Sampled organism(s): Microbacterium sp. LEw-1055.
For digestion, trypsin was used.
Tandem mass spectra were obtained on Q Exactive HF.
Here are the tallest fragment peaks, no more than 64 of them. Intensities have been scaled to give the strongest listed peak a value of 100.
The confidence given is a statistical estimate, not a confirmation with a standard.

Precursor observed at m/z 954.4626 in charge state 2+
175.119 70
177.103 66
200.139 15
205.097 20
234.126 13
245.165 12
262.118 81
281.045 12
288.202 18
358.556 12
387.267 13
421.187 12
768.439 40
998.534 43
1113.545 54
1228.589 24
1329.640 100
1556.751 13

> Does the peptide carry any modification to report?
No.

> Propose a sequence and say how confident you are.
* GFFNLTDDTESFFVLR (near certain)

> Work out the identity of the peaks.
175.119 (y1+), 177.103 (a2+), 205.097 (b2+), 234.126 (int. FN-CO), 262.118 (int. FN), 288.202 (y2+), 387.267 (y3+), 768.439 (y6+), 998.534 (y8+), 1113.545 (y9+), 1228.589 (y10+), 1329.640 (y11+), 1556.751 (y13+)